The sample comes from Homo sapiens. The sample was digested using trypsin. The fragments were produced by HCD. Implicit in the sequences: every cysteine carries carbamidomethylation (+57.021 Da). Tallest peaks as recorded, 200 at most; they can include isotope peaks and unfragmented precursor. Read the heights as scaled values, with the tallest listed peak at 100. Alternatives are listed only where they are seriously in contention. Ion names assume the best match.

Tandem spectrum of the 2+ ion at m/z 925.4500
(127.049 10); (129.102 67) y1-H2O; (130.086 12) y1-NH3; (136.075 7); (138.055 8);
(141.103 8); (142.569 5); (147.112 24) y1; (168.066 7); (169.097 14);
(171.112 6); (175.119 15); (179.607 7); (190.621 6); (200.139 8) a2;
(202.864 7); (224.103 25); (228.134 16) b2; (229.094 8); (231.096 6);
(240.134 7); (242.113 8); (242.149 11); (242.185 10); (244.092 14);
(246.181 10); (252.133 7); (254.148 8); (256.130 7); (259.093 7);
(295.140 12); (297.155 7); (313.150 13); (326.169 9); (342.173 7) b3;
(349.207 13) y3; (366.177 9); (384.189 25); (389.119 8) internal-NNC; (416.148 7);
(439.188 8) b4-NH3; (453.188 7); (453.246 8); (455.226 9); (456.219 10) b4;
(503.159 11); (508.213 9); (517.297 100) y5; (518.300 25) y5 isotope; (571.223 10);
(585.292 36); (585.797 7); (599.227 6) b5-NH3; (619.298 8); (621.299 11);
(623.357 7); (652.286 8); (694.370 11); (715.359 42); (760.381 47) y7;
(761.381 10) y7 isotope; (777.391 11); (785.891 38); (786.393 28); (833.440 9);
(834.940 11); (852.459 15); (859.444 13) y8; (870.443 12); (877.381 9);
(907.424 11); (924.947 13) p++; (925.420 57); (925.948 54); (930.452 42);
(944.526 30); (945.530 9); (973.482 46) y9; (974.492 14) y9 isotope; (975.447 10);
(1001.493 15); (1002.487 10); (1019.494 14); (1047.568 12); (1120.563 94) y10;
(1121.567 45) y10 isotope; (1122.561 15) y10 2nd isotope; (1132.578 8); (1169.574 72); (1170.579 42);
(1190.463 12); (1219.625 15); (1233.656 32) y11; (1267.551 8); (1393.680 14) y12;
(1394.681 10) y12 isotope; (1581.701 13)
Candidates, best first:
* INNNCIFNVNEPATTK at M+1 (90%)
PTMs: only the fixed ones | Share of listed intensity explained: 38% | Bonds covered: 11 of 15 | Protein match: Dihydroxyacetone phosphate acyltransferase (GNPAT, O15228) | Protein's organism: Homo sapiens | Order taken from the database: I1-N2, N10-E11, P12-A13